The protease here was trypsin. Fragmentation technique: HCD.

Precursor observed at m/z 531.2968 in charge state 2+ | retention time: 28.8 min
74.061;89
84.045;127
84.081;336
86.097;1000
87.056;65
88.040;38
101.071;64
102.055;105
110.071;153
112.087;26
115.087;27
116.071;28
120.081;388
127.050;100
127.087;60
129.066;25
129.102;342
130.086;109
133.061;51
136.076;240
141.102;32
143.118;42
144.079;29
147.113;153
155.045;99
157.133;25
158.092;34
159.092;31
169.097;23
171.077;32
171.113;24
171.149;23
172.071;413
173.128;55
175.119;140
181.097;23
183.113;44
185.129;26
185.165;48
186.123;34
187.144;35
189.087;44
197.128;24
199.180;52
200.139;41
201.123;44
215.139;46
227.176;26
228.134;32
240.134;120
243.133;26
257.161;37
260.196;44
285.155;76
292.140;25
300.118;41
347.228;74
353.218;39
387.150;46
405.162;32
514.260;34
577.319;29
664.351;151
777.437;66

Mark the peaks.
74.06 = Imm-T, 84.05 = Imm-E-H2O, 84.08 = Imm-K-NH3, 86.10 = Imm-L/I, 87.06 = Imm-N, 102.06 = Imm-E, 129.10 = y1-H2O, 130.09 = y1-NH3, 144.08 = a2, 147.11 = y1, 155.05 = b2-NH3, 172.07 = b2, 257.16 = a3, 260.20 = y2, 285.16 = b3, 347.23 = y3, 405.16 = internal-STES, 577.32 = y5, 664.35 = y6, 777.44 = y7

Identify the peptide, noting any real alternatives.
GNLLSTESLK, high